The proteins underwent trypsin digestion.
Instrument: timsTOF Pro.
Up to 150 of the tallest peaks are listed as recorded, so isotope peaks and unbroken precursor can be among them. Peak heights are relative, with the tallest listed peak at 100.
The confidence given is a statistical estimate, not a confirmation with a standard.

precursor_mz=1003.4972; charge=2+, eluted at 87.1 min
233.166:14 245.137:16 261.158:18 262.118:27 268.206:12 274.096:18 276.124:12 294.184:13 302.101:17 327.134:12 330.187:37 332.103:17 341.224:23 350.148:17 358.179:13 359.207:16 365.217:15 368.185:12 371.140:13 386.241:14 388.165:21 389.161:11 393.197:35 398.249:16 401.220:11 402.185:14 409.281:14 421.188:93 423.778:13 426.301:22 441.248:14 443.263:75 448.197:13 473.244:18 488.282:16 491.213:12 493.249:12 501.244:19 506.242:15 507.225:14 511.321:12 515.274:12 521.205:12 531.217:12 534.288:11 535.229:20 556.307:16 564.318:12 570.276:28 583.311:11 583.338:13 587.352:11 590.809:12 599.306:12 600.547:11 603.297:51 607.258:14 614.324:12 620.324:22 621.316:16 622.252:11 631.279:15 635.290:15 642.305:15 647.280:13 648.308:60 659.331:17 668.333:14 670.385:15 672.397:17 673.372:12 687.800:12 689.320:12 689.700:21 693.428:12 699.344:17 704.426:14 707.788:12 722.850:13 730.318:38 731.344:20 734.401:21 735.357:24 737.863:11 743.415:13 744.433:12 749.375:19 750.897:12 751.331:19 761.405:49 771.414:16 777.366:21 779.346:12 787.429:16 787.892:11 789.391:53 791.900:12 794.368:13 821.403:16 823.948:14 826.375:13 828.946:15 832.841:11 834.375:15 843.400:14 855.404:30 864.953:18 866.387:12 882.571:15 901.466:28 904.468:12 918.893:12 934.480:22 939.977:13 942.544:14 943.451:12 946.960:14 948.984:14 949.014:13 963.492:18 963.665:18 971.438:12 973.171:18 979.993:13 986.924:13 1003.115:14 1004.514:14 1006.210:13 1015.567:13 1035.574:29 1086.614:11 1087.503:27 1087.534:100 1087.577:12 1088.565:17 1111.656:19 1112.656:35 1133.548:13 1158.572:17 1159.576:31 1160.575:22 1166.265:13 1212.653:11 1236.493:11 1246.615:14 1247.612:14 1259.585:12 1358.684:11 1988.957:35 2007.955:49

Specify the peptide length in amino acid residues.
Number of residues: 16.

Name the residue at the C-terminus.
It is lysine (K).

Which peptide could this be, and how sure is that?
IFC[+57.0215]LNLSAPFIC[+57.0215]EFFK [very high]

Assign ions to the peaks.
233.166 a2; 261.158 b2; 294.184 y2; 388.165 C[+57.0215]LN internal; 393.197 a3; 421.188 b3; 441.248 y3; 501.244 C[+57.0215]LNL internal; 535.229 FC[+57.0215]LN internal; 620.324 a5; 631.279 b5-NH3; 647.280 PFIC[+57.0215]E internal; 648.308 b5; 730.318 y5; 761.405 b6; 826.375 y6-NH3; 843.400 y6; 901.466 b8-H2O; 946.960 y15++; 1087.534 y8; 1158.572 y9; 1358.684 y11

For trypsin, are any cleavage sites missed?
No, none.